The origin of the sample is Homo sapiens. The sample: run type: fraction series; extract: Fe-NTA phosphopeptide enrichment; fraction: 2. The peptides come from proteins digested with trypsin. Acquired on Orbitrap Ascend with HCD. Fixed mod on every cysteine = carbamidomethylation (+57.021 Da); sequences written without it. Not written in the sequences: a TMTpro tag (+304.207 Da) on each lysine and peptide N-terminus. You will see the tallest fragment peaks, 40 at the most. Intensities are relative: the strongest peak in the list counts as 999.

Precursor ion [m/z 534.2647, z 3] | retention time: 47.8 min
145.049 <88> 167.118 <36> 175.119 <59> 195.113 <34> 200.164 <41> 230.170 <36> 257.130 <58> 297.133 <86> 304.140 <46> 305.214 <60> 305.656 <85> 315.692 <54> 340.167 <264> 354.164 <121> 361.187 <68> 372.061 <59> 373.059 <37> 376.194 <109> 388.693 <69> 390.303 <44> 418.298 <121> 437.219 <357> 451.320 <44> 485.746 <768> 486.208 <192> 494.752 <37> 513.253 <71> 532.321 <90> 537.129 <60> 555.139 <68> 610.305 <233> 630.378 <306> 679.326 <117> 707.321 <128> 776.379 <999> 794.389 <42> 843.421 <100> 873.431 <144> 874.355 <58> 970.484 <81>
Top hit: LDPPPS[Phospho]PHSNR
Chance of being right: 99%
PTMs: phosphorylation on S6; Error: -0.5 ppm; Explained intensity: 78%; Bonds covered: 7 of 10; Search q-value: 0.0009; Observed mass: 1599.772 Da; Order not shown by the fragments: D2-P3, P5-S6, S9-N10
What each peak is: 175.119 = y(1) +R | 376.194 = y(3) +SN | 513.253 = y(4) +H | 257.130 = y(4)^2 | 610.305 = y(5) +P | 305.656 = y(5)^2 | 874.355 = y(7) +PS[Phospho] | 486.208 = y(8)^2 +P | 418.298 = b(1) +L | 630.378 = b(3) +DP | 679.326 = y(6)-H3PO4 | 340.167 = y(6)-H3PO4^2 | 776.379 = y(7)-H3PO4 | 388.693 = y(7)-H3PO4^2 | 873.431 = y(8)-H3PO4 | 437.219 = y(8)-H3PO4^2 | 970.484 = y(9)-H3PO4 | 485.746 = y(9)-H3PO4^2 | 390.303 = a(1) | 167.118 = int. PP-CO | 195.113 = int. PP | 305.214 = intact tag